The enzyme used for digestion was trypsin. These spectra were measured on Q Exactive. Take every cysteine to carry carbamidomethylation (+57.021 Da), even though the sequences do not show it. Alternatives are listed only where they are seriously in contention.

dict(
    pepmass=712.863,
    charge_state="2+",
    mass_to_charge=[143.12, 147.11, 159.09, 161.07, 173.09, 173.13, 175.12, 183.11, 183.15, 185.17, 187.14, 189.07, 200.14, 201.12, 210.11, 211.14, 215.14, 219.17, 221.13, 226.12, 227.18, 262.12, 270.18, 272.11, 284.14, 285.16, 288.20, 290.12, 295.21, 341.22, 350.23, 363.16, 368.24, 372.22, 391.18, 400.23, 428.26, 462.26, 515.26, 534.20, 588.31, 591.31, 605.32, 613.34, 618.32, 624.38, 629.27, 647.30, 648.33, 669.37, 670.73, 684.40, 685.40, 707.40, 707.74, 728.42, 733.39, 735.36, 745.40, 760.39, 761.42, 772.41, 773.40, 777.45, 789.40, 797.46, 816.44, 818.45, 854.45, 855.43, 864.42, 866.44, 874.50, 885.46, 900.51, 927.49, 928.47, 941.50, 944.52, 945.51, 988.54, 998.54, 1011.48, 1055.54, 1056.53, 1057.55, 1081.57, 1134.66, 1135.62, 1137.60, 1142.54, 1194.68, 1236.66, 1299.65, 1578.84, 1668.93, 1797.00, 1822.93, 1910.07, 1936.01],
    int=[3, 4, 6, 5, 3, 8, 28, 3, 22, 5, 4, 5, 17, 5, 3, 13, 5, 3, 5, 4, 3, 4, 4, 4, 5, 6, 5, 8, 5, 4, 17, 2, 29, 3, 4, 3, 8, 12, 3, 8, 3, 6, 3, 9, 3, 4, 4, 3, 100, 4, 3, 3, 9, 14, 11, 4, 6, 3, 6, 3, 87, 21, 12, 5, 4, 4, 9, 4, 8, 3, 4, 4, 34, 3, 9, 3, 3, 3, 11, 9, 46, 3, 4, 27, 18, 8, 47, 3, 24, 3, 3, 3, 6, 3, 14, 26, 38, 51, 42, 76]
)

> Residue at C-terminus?
Arginine, symbol R.

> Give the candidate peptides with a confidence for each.
- GMTFNLIGESSIR, 99%

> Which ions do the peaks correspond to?
y1 at 175.12, y2 at 288.20, y4 at 462.26, y5 at 591.31, y6 at 648.33, y7 at 761.42, y8 at 874.50, y9 at 988.54, y10 at 1135.62, y11 at 1236.66, b2 at 189.07, b3 at 290.12, b3-18 at 272.11, b5-17 at 534.20, a2 at 161.07, a3 at 262.12, int. NLI at 341.22